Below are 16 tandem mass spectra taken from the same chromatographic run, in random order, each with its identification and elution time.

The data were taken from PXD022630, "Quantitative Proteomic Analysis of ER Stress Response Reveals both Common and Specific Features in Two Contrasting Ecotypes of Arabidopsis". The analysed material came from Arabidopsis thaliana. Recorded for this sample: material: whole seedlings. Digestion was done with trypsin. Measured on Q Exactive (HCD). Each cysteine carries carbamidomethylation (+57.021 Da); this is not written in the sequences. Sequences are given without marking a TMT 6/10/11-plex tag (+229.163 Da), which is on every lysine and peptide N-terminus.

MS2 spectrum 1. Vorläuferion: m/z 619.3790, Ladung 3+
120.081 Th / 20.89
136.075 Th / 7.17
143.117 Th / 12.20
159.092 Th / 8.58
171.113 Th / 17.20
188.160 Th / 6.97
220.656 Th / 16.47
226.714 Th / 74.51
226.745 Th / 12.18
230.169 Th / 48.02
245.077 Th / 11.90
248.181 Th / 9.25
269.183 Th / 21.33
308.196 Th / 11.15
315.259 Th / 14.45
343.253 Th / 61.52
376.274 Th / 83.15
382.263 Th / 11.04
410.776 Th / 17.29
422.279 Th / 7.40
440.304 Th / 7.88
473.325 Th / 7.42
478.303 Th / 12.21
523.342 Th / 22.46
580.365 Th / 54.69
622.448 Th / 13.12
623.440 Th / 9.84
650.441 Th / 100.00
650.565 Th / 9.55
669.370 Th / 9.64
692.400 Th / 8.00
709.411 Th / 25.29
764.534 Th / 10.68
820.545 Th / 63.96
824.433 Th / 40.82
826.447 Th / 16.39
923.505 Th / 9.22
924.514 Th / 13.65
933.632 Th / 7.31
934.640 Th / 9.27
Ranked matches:
1) IPPIIGLVDEGFK [firm, 99%]
Ions assigned:
imm(F) 120.081
internal-IG-CO 143.117
internal-IG 171.113
whole tag 230.169
internal-DE 245.077
internal-PPI 308.196
a1 315.259
b1 343.253
y1 376.274
b2 440.304
internal-PPIIG 478.303
y2 523.342
y3 580.365
a4 622.448
b4 650.441
y4 709.411
b6 820.545
y5 824.433
y6 923.505
b7 933.632
Retention time: 55.7 min

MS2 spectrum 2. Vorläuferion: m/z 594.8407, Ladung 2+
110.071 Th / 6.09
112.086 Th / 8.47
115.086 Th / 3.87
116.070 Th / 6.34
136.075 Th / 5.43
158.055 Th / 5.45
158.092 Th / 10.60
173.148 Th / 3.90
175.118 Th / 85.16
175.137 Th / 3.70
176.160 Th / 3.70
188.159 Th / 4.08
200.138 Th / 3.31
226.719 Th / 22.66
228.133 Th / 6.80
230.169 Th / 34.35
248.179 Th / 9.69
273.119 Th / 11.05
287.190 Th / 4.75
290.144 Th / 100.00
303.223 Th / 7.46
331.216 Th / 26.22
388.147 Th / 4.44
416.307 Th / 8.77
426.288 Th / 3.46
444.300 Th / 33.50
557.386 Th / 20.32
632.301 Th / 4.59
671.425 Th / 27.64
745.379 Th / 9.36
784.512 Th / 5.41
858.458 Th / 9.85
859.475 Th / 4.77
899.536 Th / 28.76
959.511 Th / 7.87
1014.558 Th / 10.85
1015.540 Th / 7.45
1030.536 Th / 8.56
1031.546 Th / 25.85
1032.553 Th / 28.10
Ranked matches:
1) TIINLDDR [firm, 99%]
Ions assigned:
imm(R-NH3) 112.086
y1-NH3 158.092
y1 175.118
internal-IN-CO 200.138
internal-IN 228.133
whole tag 230.169
y2-NH3 273.119
y2 290.144
a1 303.223
b1 331.216
y3-NH3 388.147
a2 416.307
b2-H2O 426.288
b2 444.300
b3 557.386
y5 632.301
b4 671.425
y6 745.379
b5 784.512
y7 858.458
y7 iso1 859.475
b6 899.536
b7 1014.558
Retention time: 21.2 min

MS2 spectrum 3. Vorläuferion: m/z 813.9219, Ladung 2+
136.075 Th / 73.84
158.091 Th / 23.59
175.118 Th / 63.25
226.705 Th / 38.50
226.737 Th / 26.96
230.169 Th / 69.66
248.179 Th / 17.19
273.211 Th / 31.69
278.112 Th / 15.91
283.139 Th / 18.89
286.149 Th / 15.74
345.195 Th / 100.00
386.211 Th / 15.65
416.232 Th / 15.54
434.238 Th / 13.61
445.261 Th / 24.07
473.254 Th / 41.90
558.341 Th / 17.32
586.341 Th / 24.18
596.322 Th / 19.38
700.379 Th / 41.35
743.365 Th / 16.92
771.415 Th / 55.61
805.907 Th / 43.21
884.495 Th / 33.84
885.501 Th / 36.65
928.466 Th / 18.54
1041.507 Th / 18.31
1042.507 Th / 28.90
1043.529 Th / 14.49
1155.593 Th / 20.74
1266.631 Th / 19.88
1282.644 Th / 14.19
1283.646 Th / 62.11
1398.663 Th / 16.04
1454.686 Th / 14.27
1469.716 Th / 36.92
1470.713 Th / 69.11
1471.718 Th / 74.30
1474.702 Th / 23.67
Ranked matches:
1) DQLNALYNYGAR [firm, 99%]
Ions assigned:
imm(Y) 136.075
y1-NH3 158.091
y1 175.118
whole tag 230.169
internal-YN 278.112
y3-NH3 286.149
b1 345.195
a2 445.261
b2 473.254
a3 558.341
b3 586.341
b4 700.379
b5 771.415
b6 884.495
b6 iso1 885.501
y9 1041.507
y11 1282.644
Retention time: 24.0 min

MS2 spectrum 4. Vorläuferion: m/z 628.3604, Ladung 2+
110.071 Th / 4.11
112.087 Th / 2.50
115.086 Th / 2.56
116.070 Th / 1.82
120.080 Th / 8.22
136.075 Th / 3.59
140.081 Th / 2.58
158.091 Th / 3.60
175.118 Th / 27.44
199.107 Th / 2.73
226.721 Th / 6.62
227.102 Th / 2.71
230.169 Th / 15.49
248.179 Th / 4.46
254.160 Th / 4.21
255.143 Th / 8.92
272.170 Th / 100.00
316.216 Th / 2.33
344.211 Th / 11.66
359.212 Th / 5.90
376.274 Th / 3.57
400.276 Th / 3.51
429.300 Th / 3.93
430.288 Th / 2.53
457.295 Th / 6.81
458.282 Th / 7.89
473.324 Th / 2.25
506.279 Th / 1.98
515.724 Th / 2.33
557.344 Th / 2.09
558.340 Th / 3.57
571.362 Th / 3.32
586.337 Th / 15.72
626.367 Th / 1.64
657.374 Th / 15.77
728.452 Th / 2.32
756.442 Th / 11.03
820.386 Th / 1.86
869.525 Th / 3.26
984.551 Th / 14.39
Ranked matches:
1) NLEAVIDPR [firm, 99%]
Ions assigned:
imm(R-NH3) 112.087
y1-NH3 158.091
y1 175.118
whole tag 230.169
y2-H2O 254.160
y2-NH3 255.143
y2 272.170
a1 316.216
b1 344.211
a2 429.300
b2 457.295
a3 558.340
b3 586.337
b4 657.374
a5 728.452
b5 756.442
b6 869.525
b7 984.551
Retention time: 24.6 min

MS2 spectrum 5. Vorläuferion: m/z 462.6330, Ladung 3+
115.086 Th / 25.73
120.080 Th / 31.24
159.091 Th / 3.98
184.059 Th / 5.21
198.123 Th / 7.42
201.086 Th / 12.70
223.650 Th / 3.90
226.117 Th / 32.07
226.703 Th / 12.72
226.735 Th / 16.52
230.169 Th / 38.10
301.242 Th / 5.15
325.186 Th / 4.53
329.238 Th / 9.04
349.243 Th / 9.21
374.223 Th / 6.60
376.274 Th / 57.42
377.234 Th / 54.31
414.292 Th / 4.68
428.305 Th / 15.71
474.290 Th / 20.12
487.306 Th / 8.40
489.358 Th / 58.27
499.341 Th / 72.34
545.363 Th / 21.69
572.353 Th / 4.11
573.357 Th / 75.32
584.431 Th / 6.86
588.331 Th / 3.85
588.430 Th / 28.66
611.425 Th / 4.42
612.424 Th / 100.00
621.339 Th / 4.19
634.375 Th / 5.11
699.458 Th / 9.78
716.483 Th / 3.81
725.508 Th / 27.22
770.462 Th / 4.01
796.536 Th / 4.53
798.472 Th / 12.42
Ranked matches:
1) FPVPQVIK [firm, 99%]
Ions assigned:
imm(F) 120.080
internal-PQ-CO 198.123
internal-PQ 226.117
whole tag 230.169
internal-VPQ 325.186
a1 349.243
y1 376.274
b1 377.234
b2 474.290
y2 489.358
a3 545.363
b3 573.357
y3 588.430
y4-NH3 699.458
y4 716.483
a5 770.462
b5 798.472
Retention time: 36.3 min

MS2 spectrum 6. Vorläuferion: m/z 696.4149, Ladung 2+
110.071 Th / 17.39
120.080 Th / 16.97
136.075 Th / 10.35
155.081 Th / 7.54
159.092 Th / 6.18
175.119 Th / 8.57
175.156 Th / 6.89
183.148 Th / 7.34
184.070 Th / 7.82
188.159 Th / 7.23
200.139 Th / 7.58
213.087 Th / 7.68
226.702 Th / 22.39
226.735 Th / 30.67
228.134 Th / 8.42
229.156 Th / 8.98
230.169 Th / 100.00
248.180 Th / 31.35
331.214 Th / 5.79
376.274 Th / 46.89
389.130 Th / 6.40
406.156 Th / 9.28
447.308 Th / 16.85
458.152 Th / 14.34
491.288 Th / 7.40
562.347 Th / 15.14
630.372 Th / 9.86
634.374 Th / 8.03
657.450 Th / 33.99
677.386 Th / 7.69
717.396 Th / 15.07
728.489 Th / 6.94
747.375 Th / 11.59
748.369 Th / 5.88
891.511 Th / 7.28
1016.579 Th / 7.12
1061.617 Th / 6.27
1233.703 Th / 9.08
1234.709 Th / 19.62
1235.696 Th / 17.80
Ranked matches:
1) TGLESIWK [firm, 99%]
Ions assigned:
imm(W) 159.092
whole tag 230.169
b1 331.214
y1 376.274
y2 562.347
b4 630.372
b5 717.396
y5 891.511
b7 1016.579
y7 1061.617
Retention time: 31.7 min

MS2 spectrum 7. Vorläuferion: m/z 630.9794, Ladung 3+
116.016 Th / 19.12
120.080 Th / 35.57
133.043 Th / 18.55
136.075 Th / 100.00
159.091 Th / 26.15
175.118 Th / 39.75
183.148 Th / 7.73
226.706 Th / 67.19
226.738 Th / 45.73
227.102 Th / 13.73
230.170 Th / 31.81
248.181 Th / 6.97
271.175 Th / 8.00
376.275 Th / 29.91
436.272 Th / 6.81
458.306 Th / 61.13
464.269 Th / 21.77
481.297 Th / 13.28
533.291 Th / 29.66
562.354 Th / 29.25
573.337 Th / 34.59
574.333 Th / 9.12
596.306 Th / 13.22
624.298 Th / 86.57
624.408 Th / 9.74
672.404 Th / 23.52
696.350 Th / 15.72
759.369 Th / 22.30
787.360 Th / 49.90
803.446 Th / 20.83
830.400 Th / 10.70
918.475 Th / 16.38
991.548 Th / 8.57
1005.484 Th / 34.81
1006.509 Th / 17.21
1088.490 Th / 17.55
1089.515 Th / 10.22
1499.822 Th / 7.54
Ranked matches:
1) SFCYVSDMVDGLIR [firm, 99%]
Ions assigned:
imm(F) 120.080
imm(C(cam)) 133.043
imm(Y) 136.075
y1 175.118
whole tag 230.170
y2-NH3 271.175
a2 436.272
y4 458.306
b2 464.269
y5 573.337
y5 iso1 574.333
a3 596.306
b3 624.298
y6 672.404
a4 759.369
b4 787.360
y7 803.446
y8 918.475
y9 1005.484
b7 1088.490
Retention time: 47.1 min

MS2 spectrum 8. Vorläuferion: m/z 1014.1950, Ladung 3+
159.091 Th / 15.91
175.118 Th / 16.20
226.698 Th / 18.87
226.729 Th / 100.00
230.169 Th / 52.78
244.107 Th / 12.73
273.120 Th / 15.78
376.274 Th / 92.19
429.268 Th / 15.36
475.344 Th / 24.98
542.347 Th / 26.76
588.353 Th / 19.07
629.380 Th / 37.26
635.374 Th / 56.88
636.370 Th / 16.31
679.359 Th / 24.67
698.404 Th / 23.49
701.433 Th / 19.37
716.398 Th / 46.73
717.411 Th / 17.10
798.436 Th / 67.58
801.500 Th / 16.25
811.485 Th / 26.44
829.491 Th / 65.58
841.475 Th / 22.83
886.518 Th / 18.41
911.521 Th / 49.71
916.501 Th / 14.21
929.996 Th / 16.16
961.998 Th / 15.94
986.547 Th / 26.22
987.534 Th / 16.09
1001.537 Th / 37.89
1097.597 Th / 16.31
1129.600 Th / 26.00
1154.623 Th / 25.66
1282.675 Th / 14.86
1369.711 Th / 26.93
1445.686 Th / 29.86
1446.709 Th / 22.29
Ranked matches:
1) AQLSSIGDQNSDLISQGWLYCVK [firm, 99%]
Ions assigned:
imm(W) 159.091
whole tag 230.169
internal-GW 244.107
internal-SQG 273.120
y1 376.274
b2 429.268
y2 475.344
b3 542.347
b4 629.380
y3 635.374
y3 iso1 636.370
b5-H2O 698.404
y4 798.436
a6 801.500
b6-H2O 811.485
b6 829.491
b7 886.518
y5 911.521
b8 1001.537
y6 1097.597
b9 1129.600
y7 1154.623
y8 1282.675
y9 1369.711
b12 1445.686
b12 iso1 1446.709
Retention time: 44.4 min

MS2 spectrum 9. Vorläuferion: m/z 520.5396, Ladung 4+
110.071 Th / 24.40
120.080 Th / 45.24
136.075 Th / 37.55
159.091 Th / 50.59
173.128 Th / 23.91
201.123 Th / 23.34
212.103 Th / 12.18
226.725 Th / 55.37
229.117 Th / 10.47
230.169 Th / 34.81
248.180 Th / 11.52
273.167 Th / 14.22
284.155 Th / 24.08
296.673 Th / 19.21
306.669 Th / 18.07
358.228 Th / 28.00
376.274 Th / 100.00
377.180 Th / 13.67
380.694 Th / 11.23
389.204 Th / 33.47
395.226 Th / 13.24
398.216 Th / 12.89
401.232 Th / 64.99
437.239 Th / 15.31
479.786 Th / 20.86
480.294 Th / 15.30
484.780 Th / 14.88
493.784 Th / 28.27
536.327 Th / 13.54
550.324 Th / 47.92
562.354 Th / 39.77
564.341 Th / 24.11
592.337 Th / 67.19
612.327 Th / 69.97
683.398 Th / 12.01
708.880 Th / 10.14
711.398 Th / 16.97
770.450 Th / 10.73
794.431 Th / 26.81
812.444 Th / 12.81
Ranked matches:
1) GAPHPPSLLMADTWK [firm, 99%]
Ions assigned:
imm(H) 110.071
imm(W) 159.091
internal-SL-CO 173.128
internal-SL 201.123
whole tag 230.169
y2-NH3^2 273.167
b4^2 296.673
b2 358.228
y1 376.274
internal-PPSL 395.226
b7^2 437.239
b8-H2O^2 484.780
b8^2 493.784
b9^2 550.324
y2 562.354
a4 564.341
b4 592.337
b12^2 708.880
Retention time: 32.6 min

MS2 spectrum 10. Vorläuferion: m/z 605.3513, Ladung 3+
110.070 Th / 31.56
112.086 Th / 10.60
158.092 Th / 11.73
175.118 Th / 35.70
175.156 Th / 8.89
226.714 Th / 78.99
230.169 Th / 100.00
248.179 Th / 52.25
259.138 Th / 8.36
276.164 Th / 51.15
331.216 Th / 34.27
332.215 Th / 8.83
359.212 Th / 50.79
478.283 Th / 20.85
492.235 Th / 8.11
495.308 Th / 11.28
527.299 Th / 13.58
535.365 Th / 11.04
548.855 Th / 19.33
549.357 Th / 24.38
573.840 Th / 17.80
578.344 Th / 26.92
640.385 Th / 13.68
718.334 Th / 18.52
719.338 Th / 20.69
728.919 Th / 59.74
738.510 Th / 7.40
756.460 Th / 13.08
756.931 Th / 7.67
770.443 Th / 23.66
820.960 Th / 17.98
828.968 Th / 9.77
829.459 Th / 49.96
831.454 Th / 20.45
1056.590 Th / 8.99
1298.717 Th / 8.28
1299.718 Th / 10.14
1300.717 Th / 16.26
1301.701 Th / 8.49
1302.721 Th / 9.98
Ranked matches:
1) EPALVKPESETR [firm, 99%]
Ions assigned:
imm(R-NH3) 112.086
y1-NH3 158.092
y1 175.118
whole tag 230.169
y2-NH3 259.138
y2 276.164
a1 331.216
a1 iso1 332.215
b1 359.212
y4 492.235
b3 527.299
b6^2 548.855
b6^2 iso1 549.357
b4 640.385
y6 718.334
internal-PALVK 738.510
Retention time: 13.6 min

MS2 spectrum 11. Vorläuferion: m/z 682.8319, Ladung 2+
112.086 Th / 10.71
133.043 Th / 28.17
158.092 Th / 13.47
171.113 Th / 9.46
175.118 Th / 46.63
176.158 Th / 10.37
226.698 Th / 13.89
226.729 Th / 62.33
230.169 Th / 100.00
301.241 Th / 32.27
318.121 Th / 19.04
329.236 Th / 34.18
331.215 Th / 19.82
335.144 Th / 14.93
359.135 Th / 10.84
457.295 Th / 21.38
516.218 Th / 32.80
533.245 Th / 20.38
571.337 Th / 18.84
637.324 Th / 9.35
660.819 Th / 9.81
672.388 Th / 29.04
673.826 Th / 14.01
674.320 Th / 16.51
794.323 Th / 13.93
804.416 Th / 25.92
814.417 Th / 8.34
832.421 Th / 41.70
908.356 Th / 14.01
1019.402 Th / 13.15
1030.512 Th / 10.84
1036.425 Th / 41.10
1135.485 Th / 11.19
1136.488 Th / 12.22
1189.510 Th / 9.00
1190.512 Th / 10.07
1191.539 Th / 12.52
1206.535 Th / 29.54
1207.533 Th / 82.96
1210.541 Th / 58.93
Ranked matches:
1) VQNTCPTCR [firm, 99%]
Ions assigned:
imm(R-NH3) 112.086
imm(C(cam)) 133.043
y1-NH3 158.092
y1 175.118
whole tag 230.169
a1 301.241
y2-NH3 318.121
b1 329.236
y2 335.144
internal-TCP 359.135
b2 457.295
y4-NH3 516.218
y4 533.245
b3 571.337
b4 672.388
prec-H2O^2 673.826
prec-NH3^2 674.320
y6 794.323
a5 804.416
b5 832.421
y7 908.356
y8-NH3 1019.402
b7 1030.512
y8 1036.425
Retention time: 6.4 min

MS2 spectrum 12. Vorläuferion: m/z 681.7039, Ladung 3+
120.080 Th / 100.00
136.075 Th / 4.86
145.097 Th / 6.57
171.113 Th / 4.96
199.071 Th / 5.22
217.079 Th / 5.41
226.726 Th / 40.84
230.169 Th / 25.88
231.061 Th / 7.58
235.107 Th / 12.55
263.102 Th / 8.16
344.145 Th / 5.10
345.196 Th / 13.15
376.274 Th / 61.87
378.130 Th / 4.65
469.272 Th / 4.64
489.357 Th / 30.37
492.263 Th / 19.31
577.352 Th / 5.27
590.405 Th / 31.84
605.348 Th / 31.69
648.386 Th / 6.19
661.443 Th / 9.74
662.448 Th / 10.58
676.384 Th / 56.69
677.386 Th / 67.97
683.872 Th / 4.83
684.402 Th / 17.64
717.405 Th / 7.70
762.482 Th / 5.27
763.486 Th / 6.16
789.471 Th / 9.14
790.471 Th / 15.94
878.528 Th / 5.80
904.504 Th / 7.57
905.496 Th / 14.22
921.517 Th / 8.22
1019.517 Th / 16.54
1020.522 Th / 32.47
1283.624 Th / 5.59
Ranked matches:
1) DFLAIDDFDTATIK [firm, 99%]
Ions assigned:
imm(F) 120.080
internal-DT-H2O 199.071
internal-DT 217.079
whole tag 230.169
internal-DD 231.061
internal-DF-CO 235.107
internal-DF 263.102
internal-IDD 344.145
b1 345.196
y1 376.274
internal-DDF 378.130
y2 489.357
b2 492.263
a3 577.352
y3 590.405
b3 605.348
a4 648.386
y4 661.443
b4 676.384
y5 762.482
b5 789.471
b6 904.504
b7 1019.517
Retention time: 45.2 min

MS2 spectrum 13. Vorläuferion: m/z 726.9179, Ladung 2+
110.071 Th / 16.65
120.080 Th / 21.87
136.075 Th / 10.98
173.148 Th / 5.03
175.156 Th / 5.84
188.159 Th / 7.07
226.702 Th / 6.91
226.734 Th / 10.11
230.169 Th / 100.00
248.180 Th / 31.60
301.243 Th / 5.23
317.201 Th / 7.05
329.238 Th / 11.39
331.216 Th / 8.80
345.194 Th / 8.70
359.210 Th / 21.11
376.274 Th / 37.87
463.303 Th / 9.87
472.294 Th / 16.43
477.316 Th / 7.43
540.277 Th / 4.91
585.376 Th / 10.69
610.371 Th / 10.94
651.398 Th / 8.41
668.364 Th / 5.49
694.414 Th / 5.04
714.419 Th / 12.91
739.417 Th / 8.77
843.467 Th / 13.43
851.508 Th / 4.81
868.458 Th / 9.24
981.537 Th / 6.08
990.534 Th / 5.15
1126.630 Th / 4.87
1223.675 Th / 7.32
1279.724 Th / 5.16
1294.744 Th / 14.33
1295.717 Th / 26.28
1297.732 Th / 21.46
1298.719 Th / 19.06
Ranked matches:
1) ELLEEFSK [firm, 99%]
Ions assigned:
imm(F) 120.080
whole tag 230.169
a1 331.216
b1 359.210
y1 376.274
y2 463.303
b2 472.294
b3 585.376
y3 610.371
b4 714.419
y4 739.417
b5 843.467
y5 868.458
y6 981.537
b6 990.534
Retention time: 33.2 min

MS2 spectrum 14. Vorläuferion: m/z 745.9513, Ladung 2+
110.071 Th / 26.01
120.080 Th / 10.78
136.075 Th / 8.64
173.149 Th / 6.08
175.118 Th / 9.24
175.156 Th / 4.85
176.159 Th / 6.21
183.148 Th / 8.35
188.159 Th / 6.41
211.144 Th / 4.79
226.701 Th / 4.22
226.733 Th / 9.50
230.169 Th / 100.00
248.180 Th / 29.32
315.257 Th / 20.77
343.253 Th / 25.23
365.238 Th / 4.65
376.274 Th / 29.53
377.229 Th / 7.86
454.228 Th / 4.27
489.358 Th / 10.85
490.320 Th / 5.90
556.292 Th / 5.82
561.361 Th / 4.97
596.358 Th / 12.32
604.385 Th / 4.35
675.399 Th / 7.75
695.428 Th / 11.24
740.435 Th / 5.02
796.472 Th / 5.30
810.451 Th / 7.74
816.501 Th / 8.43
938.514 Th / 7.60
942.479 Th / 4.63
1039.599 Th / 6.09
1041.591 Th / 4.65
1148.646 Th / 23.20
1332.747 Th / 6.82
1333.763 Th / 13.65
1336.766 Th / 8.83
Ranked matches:
1) FLANPTEIK [firm, 98%]
Ions assigned:
imm(F) 120.080
whole tag 230.169
y1 376.274
y2 489.358
b2 490.320
b3 561.361
b4 675.399
y5 816.501
Retention time: 31.0 min

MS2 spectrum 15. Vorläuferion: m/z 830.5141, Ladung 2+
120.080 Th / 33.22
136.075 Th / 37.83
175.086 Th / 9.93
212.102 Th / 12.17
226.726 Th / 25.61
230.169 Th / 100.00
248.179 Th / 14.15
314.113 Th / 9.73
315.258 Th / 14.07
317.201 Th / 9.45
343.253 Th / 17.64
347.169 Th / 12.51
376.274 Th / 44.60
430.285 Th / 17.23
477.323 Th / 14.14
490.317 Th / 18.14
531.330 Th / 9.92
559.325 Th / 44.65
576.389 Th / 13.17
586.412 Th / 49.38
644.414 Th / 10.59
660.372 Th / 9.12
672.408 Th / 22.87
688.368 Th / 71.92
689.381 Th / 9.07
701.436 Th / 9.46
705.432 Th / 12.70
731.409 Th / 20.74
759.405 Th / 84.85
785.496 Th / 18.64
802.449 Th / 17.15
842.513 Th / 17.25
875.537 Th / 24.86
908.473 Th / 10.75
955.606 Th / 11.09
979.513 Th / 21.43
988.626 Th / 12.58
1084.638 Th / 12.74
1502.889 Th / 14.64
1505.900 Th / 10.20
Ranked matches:
1) LSELLGIEVTK [firm, 99%]
Ions assigned:
whole tag 230.169
a1 315.258
b1 343.253
y1 376.274
b2 430.285
y2 477.323
a3 531.330
b3 559.325
y3 576.389
a4 644.414
b4 672.408
y4 705.432
b5 785.496
b6 842.513
y6 875.537
b7 955.606
y7 988.626
b8 1084.638
Retention time: 45.4 min

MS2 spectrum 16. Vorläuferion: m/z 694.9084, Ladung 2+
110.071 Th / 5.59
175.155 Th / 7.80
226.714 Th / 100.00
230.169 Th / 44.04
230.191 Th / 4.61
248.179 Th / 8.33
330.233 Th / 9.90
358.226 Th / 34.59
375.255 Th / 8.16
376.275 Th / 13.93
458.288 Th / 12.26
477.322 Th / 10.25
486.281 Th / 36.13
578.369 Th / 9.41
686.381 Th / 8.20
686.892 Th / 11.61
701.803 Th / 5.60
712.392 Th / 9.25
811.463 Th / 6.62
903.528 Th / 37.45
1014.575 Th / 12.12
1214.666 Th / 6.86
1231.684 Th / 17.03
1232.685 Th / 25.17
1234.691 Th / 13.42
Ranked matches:
1) QQPEVTTK [firm, 99%]
Ions assigned:
whole tag 230.169
a1 330.233
b1 358.226
y1 376.275
a2 458.288
y2 477.322
b2 486.281
y3 578.369
prec-NH3^2 686.381
prec-NH3^2 iso1 686.892
b4 712.392
b5 811.463
y6 903.528
y7-NH3 1014.575
Retention time: 8.9 min